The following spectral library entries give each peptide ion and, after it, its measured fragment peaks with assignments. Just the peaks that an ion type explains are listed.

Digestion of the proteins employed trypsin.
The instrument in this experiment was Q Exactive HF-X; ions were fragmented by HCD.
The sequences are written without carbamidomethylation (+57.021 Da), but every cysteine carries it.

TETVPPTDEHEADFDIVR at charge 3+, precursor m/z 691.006
102.06 2% immonium E, 120.08 5% immonium F, 173.13 6% internal-TV-CO
175.12 4% y1, 201.13 3% internal-TV, 203.11 22% a2
213.09 2% b2-H2O, 231.10 30% b2, 257.16 2% y2-NH3
314.14 31% b3-H2O, 332.15 19% b3, 387.28 7% y3
411.19 7% internal-PPTD, 413.21 12% b4-H2O, 540.24 2% internal-PPTDE
649.38 6% y5, 746.39 14% y6-H2O, 772.37 13% y13²⁺
811.88 4% y14-H2O²⁺, 817.43 15% y7-H2O, 820.89 100% y14²⁺
835.44 4% y7, 870.43 3% y15²⁺, 964.49 4% y8
1101.54 3% y9, 1230.60 2% y10, 1543.73 2% y13
Posterior probability: 0.99

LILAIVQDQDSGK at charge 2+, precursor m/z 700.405
101.07 2% immonium Q, 129.10 4% y1-H2O, 147.12 4% y1
157.14 10% internal-LA-CO, 185.13 20% internal-LA, 185.17 5% internal-IV-CO
199.18 95% a2, 200.14 4% internal-VQ-CO, 204.14 4% y2
213.16 5% internal-IV, 227.18 100% b2, 228.14 5% internal-VQ
284.20 2% internal-AIV, 291.17 9% y3, 298.22 40% internal-ILA
340.26 45% b3, 383.31 14% a4, 397.29 9% internal-LAIV
406.20 9% y4, 411.30 55% b4, 438.71 2% y8²⁺
487.19 2% internal-QDQD, 495.26 4% y9²⁺, 496.39 4% a5
516.25 2% y5-H2O, 517.23 6% y5-NH3, 524.39 9% b5
534.26 14% y5, 649.29 24% y6, 759.34 7% y7-H2O
760.32 17% y7-NH3, 777.35 38% y7, 858.40 3% y8-H2O
876.42 83% y8, 989.50 51% y9, 1060.54 51% y10
1156.60 2% y11-NH3, 1173.63 50% y11
Posterior probability: 0.99

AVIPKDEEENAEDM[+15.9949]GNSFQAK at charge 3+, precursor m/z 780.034
102.06 13% immonium E, 129.10 18% y1-H2O, 130.09 10% y1-NH3
143.12 53% a2, 147.11 23% y1, 171.12 100% b2
218.15 40% y2, 226.16 11% internal-PK, 263.07 9% internal-DM[+15.9949]
284.20 38% b3, 328.20 7% y3-H2O, 329.18 12% y3-NH3
346.21 19% y3, 449.71 9% y8²⁺, 493.29 18% y4
507.23 9% y9²⁺, 580.32 21% y5, 598.80 10% b11²⁺
599.28 14% internal-PKDEE, 664.30 8% y12²⁺, 694.36 14% y6
728.32 25% internal-PKDEEE, 751.38 60% y7, 882.46 8% b8
898.42 25% y8, 949.45 18% y9-CH4SO, 995.95 14% y18-CH4SO²⁺
1011.52 15% b9, 1013.45 50% y9, 1018.94 7% y18-H2O²⁺
1019.44 21% y18-NH3²⁺, 1027.95 29% y18²⁺, 1078.49 8% y10-CH4SO
1084.49 9% y19²⁺, 1124.49 7% y10-H2O, 1142.50 21% y10
1196.59 8% b11, 1213.52 8% y11
Posterior probability: 0.99